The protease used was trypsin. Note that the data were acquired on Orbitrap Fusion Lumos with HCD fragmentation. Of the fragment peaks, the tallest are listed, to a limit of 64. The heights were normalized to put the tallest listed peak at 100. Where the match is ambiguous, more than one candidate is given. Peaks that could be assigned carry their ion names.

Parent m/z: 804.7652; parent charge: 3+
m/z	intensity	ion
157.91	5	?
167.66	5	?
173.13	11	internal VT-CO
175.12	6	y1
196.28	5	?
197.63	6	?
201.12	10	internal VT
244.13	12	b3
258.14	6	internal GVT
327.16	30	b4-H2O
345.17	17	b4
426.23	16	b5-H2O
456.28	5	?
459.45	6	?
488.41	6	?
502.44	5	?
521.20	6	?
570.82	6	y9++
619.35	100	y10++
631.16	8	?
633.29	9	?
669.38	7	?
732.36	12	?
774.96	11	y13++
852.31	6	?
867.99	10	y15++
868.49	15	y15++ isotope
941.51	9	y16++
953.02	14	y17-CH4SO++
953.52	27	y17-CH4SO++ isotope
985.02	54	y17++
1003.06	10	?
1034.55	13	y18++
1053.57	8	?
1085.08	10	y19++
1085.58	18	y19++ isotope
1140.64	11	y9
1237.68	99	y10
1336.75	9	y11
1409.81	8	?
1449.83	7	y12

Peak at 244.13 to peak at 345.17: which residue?
Taking the difference yields 101.04, in agreement with threonine (T), residue mass 101.05.

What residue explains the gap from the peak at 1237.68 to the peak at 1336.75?
For a gap of 99.07, the match is valine (V), with residue mass 99.07.

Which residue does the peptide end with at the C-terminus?
R = arginine.

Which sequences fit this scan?
SGVTVSM(+15.99)ADVLVPPQKQEILER
Confidence: secure, 99%
Other contenders: none

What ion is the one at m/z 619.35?
m/z 619.35 is labelled y10++, which refers to the last 10 residues (PPQKQEILER), charge 2+.

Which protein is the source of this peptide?
DNA-directed RNA polymerase subunit beta' (rpoC, A0QS66), residues 726 to 747.

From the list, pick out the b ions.
b3 and b4.

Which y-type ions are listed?
y1, y9, y10, y11, y12, y13, y15, y16, y17, y18 and y19.